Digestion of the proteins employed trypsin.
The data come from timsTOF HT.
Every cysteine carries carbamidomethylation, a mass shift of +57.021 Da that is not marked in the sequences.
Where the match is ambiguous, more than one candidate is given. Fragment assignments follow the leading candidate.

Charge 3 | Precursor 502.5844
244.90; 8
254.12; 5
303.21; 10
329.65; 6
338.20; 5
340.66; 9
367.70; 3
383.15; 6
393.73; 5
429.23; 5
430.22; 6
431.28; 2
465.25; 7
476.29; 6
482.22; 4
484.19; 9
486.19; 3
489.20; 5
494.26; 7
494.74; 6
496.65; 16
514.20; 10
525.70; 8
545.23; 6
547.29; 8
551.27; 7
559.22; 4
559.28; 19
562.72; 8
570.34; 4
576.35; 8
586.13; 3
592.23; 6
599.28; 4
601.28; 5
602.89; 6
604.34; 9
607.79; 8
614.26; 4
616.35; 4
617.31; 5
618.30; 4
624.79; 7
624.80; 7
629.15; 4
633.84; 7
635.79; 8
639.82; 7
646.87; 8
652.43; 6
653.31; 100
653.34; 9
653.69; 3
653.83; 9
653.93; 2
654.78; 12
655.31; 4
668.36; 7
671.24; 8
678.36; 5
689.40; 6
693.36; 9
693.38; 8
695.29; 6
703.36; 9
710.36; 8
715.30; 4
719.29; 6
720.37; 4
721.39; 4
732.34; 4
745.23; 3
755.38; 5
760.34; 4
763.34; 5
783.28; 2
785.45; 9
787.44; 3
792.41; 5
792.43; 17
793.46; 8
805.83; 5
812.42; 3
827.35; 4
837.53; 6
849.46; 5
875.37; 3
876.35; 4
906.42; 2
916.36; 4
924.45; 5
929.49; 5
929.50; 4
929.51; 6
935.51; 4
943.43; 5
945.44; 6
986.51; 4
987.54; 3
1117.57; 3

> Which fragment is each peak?
y2 +KR (303.21); y3 +Q (431.28); y5 +FD (693.36); y6 +V (792.43); y7 +H (929.50); y7(2+) (465.25); y8 +G (986.51); y9 +M (1117.57); y9(2+) (559.28); y10(2+) +M (624.80); y11(2+) +G (653.31)

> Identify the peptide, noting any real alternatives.
SIGMMGHVFDQKR - 0.99

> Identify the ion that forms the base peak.
The peak at m/z 653.31 is y11(2+): the last 11 residues (GMMGHVFDQKR), charge 2+.